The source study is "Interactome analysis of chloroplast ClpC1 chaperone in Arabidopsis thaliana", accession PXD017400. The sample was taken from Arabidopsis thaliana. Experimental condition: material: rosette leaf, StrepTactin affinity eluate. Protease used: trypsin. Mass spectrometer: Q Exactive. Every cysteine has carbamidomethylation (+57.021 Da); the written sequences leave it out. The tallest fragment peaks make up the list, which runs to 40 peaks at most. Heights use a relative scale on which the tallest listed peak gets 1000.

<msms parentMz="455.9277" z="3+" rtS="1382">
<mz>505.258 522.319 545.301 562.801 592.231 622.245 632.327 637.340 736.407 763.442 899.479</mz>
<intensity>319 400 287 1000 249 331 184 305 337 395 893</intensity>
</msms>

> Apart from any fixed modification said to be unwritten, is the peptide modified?
No reportable modification.

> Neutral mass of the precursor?
In daltons, 1364.761, from (m/z − 1.00728) × 3.

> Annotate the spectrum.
{"522.32": "y4", "637.34": "y5 +D", "736.41": "y6 +V", "899.48": "y7 +Y", "562.80": "y9²⁺ +PQ", "505.26": "y8-H2O²⁺"}

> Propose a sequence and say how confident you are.
#1 IKPQYVDHIPR (prob. 99%)

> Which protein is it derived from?
ABC transporter E family member 2 (ABCE2, Q8LPJ4), residues 168 to 178.

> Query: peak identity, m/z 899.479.
m/z 899.479, ion y7, the last 7 residues (YVDHIPR), charge 1+.

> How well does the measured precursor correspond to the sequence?
The m/z calculates to 455.9261, so the error is +3.5 ppm.

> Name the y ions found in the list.
y4, y5, y6, y7 and y9.